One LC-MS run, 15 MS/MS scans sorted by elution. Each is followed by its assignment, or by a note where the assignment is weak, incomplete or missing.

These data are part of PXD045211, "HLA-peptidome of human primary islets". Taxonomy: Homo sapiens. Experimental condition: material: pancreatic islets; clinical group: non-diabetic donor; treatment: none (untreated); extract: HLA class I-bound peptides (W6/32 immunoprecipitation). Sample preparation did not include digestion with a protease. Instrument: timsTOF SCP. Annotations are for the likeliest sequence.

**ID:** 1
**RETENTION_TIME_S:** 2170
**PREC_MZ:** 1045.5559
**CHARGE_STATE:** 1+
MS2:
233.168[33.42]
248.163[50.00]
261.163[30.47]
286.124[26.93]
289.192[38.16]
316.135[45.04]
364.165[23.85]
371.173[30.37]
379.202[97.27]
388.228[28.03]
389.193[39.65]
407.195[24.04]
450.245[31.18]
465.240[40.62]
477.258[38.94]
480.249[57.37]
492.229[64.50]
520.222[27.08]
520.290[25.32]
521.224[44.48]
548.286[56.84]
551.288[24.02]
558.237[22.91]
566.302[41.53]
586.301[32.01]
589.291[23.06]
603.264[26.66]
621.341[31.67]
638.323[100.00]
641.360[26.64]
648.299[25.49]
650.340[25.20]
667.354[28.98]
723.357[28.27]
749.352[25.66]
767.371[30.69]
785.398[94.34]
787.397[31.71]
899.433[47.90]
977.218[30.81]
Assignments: 638.323 = y6 | 379.202 = y3 | 785.398 = y7 | 480.249 = y4 | 548.286 = b5-H2O | 248.163 = y2 | 899.433 = b8 | 566.302 = b5 | 477.258 = b4-H2O | 233.168 = a2 | 767.371 = y7-H2O | 261.163 = b2 | 667.354 = b6 | 407.195 = internal FSAT | 551.288 = y5
Hits: {"FLFSATMTK": 0.99}
Modified residues: none
Precursor mass error: +16.5 ppm
Matched intensity: 49%
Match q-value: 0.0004
Neutral mass: 1044.549 Da
Stretches of unproven order: F1-L2

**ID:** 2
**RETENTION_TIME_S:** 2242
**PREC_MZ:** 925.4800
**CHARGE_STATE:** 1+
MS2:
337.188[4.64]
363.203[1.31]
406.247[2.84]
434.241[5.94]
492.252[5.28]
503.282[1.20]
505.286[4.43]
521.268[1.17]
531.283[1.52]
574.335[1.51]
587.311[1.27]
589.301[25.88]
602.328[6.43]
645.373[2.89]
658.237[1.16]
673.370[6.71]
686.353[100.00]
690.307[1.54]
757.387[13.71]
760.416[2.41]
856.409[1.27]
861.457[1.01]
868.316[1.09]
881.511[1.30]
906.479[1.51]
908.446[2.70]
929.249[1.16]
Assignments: 686.353 = y7 | 589.301 = y6 | 757.387 = y8 | 673.370 = b8 | 602.328 = b7 | 434.241 = b5 | 492.252 = y5 | 337.188 = b4 | 645.373 = a8 | 406.247 = a5 | 908.446 = prec-NH3 | 760.416 = b9 | 531.283 = b6 | 574.335 = a7 | 363.203 = internal PAPP | 521.268 = internal PPPAAS
Hits: {"APAPPPAASF": 0.99}
Modified residues: none
Precursor mass error: +2.4 ppm
Matched intensity: 92%
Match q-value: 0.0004
Neutral mass: 924.473 Da
Stretches of unproven order: A1-P2

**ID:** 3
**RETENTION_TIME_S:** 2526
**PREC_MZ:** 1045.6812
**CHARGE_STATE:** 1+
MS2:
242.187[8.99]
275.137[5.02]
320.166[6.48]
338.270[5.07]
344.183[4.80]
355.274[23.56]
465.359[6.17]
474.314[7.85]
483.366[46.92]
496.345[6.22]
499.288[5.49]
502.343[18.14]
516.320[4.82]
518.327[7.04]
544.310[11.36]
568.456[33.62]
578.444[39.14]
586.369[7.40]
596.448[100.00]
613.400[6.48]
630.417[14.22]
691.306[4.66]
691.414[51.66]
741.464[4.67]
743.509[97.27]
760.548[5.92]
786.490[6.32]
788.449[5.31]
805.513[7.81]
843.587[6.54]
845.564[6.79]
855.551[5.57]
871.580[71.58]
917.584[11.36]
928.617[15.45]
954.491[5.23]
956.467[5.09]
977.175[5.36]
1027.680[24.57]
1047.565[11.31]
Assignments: 596.448 = b5 | 871.580 = b7 | 691.414 = y6 | 483.366 = b4 | 578.444 = b5-H2O | 568.456 = a5 | 1027.680 = prec-H2O | 355.274 = b3 | 502.343 = internal LKLF | 917.584 = y8 | 242.187 = b2 | 843.587 = a7 | 465.359 = b4-H2O
Hits: {"KLLKLFQGV": 0.99}
Modified residues: none
Precursor mass error: +4.2 ppm
Matched intensity: 61%
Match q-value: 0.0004
Neutral mass: 1044.674 Da
Stretches of unproven order: F6-Q7, G8-V9

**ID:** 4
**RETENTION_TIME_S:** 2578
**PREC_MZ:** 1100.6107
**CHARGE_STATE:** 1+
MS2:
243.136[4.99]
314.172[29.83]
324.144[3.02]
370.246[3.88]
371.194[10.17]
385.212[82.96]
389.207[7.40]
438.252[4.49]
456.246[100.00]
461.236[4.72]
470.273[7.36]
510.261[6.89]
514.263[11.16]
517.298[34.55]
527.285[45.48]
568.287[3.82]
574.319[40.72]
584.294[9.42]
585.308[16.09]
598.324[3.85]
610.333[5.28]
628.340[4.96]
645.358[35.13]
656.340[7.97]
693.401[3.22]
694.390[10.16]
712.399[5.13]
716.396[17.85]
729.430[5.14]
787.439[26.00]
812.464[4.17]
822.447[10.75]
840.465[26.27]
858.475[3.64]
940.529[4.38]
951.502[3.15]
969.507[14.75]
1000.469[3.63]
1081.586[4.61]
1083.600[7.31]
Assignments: 456.246 = b5 | 385.212 = b4 | 645.358 = y5 | 314.172 = b3 | 840.465 = b8 | 787.439 = y7 | 716.396 = y6 | 969.507 = b9 | 514.263 = internal KQQE | 822.447 = b8-H2O | 371.194 = y3-H2O | 694.390 = b7-H2O | 389.207 = y3 | 712.399 = b7 | 243.136 = b2 | 628.340 = y5-NH3 | 812.464 = a8 | 858.475 = y8 | 951.502 = b9-H2O
Hits: {"LEAAAKQQEL": 0.99}
Modified residues: none
Precursor mass error: +14.6 ppm
Matched intensity: 64%
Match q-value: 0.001
Neutral mass: 1099.603 Da
Stretches of unproven order: L1-E2, K6-Q7

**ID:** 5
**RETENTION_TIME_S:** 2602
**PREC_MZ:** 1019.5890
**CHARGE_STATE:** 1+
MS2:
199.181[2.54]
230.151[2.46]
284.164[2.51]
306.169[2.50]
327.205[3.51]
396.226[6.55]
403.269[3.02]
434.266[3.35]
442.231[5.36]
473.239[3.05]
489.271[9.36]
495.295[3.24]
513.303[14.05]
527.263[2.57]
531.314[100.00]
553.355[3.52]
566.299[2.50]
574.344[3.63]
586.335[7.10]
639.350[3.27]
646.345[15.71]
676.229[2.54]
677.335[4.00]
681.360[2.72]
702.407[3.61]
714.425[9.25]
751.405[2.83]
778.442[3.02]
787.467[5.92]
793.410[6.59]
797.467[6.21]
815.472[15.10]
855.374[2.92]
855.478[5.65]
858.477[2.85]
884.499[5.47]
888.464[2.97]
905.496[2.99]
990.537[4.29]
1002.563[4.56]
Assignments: 531.314 = y5 | 646.345 = y6 | 815.472 = b7 | 513.303 = y5-H2O | 489.271 = b4 | 714.425 = b6 | 586.335 = b5 | 793.410 = y7 | 797.467 = b7-H2O | 787.467 = a7 | 884.499 = b8-H2O | 442.231 = internal DPKT | 1002.563 = prec-NH3 | 327.205 = internal PKT | 434.266 = y4 | 473.239 = internal LFDP | 888.464 = y8-H2O | 199.181 = a2 | 306.169 = y3 | 230.151 = internal KT
Hits: {"ILFDPKTSV": 0.99}
Modified residues: none
Precursor mass error: +11.6 ppm
Matched intensity: 77%
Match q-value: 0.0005
Neutral mass: 1018.582 Da
Stretches of unproven order: S8-V9

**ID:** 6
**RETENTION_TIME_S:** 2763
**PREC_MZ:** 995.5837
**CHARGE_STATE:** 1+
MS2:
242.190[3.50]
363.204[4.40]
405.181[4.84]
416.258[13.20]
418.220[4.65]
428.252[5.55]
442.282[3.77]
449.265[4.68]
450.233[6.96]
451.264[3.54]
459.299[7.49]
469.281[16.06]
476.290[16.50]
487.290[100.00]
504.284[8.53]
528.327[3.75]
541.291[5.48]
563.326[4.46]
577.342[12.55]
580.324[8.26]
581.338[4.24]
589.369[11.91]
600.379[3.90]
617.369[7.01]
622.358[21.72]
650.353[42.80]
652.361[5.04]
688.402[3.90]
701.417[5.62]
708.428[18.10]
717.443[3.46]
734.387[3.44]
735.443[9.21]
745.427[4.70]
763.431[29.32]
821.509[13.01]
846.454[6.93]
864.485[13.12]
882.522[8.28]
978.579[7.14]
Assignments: 487.290 = b5 | 650.353 = b6 | 763.431 = b7 | 622.358 = a6 | 708.428 = y6 | 476.290 = internal IKAY | 469.281 = b5-H2O | 416.258 = b4 | 864.485 = b8 | 821.509 = y7 | 735.443 = a7 | 580.324 = y5 | 459.299 = a5 | 978.579 = prec-NH3 | 846.454 = b8-H2O | 745.427 = b7-H2O | 363.204 = internal KAY | 242.190 = internal IK
Hits: {"SSIKAYLTI": 0.99}
Modified residues: none
Precursor mass error: +6.6 ppm
Matched intensity: 73%
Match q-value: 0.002
Neutral mass: 994.576 Da
Stretches of unproven order: none

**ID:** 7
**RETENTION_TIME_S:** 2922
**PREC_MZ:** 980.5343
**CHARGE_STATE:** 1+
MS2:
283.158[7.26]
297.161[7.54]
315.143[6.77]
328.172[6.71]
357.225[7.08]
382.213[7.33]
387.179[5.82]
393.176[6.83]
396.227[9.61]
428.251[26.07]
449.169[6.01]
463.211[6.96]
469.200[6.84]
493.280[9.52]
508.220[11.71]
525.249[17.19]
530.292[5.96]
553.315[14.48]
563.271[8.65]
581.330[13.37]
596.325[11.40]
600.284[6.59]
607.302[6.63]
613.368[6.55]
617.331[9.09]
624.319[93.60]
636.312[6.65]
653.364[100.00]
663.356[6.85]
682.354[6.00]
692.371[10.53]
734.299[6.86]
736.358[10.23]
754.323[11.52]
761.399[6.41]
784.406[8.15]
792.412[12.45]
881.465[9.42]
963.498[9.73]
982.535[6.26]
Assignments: 653.364 = y7 | 624.319 = b6 | 428.251 = y5 | 525.249 = internal PMPQA | 792.412 = b8 | 596.325 = a6 | 963.498 = prec-NH3 | 881.465 = y9 | 784.406 = y8 | 297.161 = internal PQA | 328.172 = b3 | 607.302 = b6-NH3
Hits: {"VPMPQAPAGL": 0.99}
Modified residues: none
Precursor mass error: +11.2 ppm
Matched intensity: 58%
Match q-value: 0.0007
Neutral mass: 979.527 Da
Stretches of unproven order: P4-Q5, P7-A8, G9-L10

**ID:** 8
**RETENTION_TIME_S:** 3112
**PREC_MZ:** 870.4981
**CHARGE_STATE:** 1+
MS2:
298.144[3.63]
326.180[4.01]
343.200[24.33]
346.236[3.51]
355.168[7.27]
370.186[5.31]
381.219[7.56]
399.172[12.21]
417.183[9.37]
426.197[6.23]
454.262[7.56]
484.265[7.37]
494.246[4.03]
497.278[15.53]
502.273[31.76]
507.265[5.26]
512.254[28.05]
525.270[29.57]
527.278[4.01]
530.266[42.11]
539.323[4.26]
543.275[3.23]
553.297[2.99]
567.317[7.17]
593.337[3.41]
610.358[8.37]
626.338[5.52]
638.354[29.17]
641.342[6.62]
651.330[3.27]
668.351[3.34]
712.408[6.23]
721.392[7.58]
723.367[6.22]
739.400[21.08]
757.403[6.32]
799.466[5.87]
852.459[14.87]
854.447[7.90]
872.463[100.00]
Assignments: 525.270 = b6 | 638.354 = b7 | 739.400 = b8 | 497.278 = a6 | 610.358 = a7 | 721.392 = b8-H2O | 355.168 = internal PAEG | 567.317 = internal PAEGVL | 426.197 = b5 | 799.466 = y8 | 507.265 = b6-H2O | 298.144 = internal PAE | 346.236 = y3
Hits: {"APAEGVLTL": 0.99}
Modified residues: none
Precursor mass error: +5.7 ppm
Matched intensity: 29%
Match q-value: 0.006
Neutral mass: 869.491 Da
Stretches of unproven order: P2-G5

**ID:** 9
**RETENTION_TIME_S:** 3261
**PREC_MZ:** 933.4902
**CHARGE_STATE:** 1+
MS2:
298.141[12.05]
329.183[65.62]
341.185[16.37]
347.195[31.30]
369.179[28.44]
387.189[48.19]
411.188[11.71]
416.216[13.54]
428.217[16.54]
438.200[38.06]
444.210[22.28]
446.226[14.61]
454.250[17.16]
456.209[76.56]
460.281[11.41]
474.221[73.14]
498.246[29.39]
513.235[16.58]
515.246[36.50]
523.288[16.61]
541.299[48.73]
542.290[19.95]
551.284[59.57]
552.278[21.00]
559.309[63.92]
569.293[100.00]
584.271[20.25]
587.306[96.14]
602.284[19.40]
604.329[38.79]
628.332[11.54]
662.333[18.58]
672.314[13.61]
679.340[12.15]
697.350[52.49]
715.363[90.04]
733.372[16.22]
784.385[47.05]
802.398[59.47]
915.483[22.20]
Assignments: 569.293 = b6-H2O | 587.306 = b6 | 715.363 = b7 | 456.209 = b5-H2O | 474.221 = b5 | 329.183 = y3-H2O | 559.309 = a6 | 802.398 = b8 | 697.350 = b7-H2O | 387.189 = b4 | 784.385 = b8-H2O | 347.195 = y3 | 369.179 = b4-H2O | 444.210 = internal DSLQ | 915.483 = prec-H2O | 662.333 = y6 | 733.372 = y7 | 446.226 = a5 | 416.216 = internal SLQS | 460.281 = y4
Hits: {"SLADSLQSL": 0.99}
Modified residues: none
Precursor mass error: +1.6 ppm
Matched intensity: 67%
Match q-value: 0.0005
Neutral mass: 932.483 Da
Stretches of unproven order: S1-L2

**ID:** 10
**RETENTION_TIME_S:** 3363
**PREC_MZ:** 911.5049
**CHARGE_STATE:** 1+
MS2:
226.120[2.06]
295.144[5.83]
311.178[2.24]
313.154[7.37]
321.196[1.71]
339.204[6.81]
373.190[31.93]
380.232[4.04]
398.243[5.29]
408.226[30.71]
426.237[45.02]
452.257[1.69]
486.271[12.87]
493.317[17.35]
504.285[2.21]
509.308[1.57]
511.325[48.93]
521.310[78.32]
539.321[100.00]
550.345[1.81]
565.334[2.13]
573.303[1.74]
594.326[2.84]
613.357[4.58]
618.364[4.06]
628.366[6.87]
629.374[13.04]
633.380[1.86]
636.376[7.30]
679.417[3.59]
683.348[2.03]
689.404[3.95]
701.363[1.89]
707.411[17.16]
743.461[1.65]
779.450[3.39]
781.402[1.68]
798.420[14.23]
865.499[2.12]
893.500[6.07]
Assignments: 539.321 = b5 | 521.310 = b5-H2O | 511.325 = a5 | 426.237 = b4 | 373.190 = y3 | 408.226 = b4-H2O | 707.411 = b7 | 798.420 = y7 | 486.271 = y4 | 313.154 = internal PQS | 636.376 = b6 | 339.204 = b3 | 893.500 = prec-H2O | 295.144 = internal PQS-H2O | 398.243 = a4 | 618.364 = b6-H2O | 689.404 = b7-H2O | 679.417 = a7 | 594.326 = internal PQSLPA | 226.120 = internal PQ | 683.348 = y6-H2O | 701.363 = y6 | 573.303 = y5 | 781.402 = y7-NH3
Hits: {"LPQSLPAW": 0.99}
Modified residues: none
Precursor mass error: +7.0 ppm
Matched intensity: 87%
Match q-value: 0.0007
Neutral mass: 910.498 Da
Stretches of unproven order: none

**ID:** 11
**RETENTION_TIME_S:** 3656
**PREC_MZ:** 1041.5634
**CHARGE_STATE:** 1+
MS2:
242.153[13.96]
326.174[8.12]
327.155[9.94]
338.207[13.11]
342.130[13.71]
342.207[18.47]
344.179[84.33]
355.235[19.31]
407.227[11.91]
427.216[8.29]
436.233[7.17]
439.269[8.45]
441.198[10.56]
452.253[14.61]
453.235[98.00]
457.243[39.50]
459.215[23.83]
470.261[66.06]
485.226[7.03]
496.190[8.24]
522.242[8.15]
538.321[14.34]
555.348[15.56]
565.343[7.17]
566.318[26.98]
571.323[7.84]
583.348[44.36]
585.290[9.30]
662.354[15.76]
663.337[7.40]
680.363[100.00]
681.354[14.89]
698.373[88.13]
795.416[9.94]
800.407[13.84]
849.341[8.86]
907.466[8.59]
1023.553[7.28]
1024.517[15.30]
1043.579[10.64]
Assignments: 680.363 = b6-H2O | 453.235 = b4-NH3 | 698.373 = b6 | 344.179 = y3 | 470.261 = b4 | 583.348 = b5 | 566.318 = b5-NH3 | 459.215 = y4 | 355.235 = b3 | 342.207 = internal LLD | 555.348 = a5 | 1024.517 = prec-NH3 | 681.354 = b6-NH3 | 452.253 = b4-H2O | 242.153 = b2 | 800.407 = y7 | 342.130 = internal DPE | 441.198 = y4-H2O | 795.416 = b7 | 326.174 = y3-H2O | 1023.553 = prec-H2O | 565.343 = b5-H2O
Hits: {"QLLDLDPEV": 0.99}
Modified residues: none
Precursor mass error: +16.4 ppm
Matched intensity: 78%
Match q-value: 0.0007
Neutral mass: 1040.556 Da
Stretches of unproven order: Q1-L2, E8-V9

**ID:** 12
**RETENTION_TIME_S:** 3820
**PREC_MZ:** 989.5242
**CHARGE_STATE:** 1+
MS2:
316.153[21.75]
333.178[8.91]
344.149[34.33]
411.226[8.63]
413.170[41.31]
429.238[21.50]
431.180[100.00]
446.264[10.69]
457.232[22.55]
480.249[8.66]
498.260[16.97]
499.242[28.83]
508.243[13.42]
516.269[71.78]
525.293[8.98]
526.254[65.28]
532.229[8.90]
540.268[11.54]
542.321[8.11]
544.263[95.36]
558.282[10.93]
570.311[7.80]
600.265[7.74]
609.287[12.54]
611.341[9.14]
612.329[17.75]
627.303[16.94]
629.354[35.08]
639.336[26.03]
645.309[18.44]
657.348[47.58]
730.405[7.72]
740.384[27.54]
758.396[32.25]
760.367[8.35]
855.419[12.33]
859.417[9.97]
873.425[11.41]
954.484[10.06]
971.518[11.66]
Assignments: 431.180 = b4 | 544.263 = b5 | 516.269 = a5 | 526.254 = b5-H2O | 657.348 = b6 | 413.170 = b4-H2O | 629.354 = a6 | 344.149 = internal LDD | 758.396 = b7 | 740.384 = b7-H2O | 639.336 = b6-H2O | 457.232 = internal LDDL | 316.153 = b3 | 429.238 = y4-NH3 | 855.419 = b8-NH3 | 446.264 = y4 | 333.178 = y3 | 542.321 = y5-NH3 | 730.405 = a7
Hits: {"SLDDLLTNV": 0.99}
Modified residues: none
Precursor mass error: +9.3 ppm
Matched intensity: 73%
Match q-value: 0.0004
Neutral mass: 988.517 Da
Stretches of unproven order: S1-D3, N8-V9

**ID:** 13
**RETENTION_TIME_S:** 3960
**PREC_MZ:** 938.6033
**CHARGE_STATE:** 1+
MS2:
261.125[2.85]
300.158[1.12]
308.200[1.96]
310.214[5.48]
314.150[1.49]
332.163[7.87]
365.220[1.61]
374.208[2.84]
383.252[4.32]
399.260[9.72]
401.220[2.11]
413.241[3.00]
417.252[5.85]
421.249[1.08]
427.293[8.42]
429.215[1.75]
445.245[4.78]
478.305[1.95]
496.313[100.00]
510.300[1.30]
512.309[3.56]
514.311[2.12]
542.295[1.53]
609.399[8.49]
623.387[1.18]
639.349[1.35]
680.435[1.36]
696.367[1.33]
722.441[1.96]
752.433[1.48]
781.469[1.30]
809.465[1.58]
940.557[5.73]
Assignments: 427.293 = y4 | 383.252 = b4 | 512.309 = b5 | 722.441 = b7
Hits: {"VLLGEPLVV": 0.90}
Modified residues: none
Precursor mass error: +11.9 ppm
Matched intensity: 9%
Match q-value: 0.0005
Neutral mass: 937.596 Da
Stretches of unproven order: V1-G4, P6-L7

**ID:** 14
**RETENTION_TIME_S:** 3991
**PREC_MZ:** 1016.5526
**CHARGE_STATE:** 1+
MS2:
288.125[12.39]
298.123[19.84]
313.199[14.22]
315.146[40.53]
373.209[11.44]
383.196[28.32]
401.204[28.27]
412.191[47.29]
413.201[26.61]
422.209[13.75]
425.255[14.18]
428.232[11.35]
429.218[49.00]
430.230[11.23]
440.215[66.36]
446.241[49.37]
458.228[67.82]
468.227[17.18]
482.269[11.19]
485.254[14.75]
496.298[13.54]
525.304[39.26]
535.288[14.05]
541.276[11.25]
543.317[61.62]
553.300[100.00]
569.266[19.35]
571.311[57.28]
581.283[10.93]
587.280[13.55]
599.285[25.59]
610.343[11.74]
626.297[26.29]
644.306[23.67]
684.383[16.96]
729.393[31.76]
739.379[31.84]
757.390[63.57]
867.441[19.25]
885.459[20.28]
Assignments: 553.300 = b6-H2O | 458.228 = b5 | 440.215 = b5-H2O | 757.390 = b7 | 543.317 = a6 | 571.311 = b6 | 446.241 = y3 | 315.146 = internal WQ | 739.379 = b7-H2O | 729.393 = a7 | 383.196 = b4-H2O | 401.204 = b4 | 867.441 = b8-H2O | 485.254 = internal GIWQ | 288.125 = internal GET | 373.209 = a4 | 428.232 = y3-H2O | 430.230 = a5
Hits: {"LGETGIWQL": 0.50, "GLTEGIWQL": 0.40}
Neutral mass: 1015.545 Da

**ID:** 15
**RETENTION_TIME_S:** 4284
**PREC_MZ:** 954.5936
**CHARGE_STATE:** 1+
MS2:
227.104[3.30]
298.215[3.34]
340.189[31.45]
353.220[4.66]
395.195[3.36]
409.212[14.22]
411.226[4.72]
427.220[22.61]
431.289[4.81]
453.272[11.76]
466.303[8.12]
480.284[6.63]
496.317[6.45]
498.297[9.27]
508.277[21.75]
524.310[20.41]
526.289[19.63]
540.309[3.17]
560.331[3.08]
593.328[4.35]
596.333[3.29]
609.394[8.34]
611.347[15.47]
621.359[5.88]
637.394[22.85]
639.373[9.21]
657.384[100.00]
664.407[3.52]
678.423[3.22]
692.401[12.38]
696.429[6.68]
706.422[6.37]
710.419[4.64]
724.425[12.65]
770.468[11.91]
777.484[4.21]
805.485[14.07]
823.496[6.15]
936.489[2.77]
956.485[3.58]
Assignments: 657.384 = y6 | 340.189 = internal LPE | 637.394 = b6 | 427.220 = internal PELS | 524.310 = b5 | 526.289 = internal PELSV | 805.485 = b8-H2O | 724.425 = b7 | 770.468 = y7 | 453.272 = internal LLPE | 639.373 = y6-H2O | 609.394 = a6 | 696.429 = a7 | 496.317 = a5 | 706.422 = b7-H2O | 823.496 = b8 | 431.289 = y4 | 298.215 = b3 | 227.104 = internal PE | 560.331 = y5
Hits: {"ALLPELSVL": 0.99}
Modified residues: none
Precursor mass error: +6.9 ppm
Matched intensity: 70%
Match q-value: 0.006
Neutral mass: 953.586 Da
Stretches of unproven order: A1-L2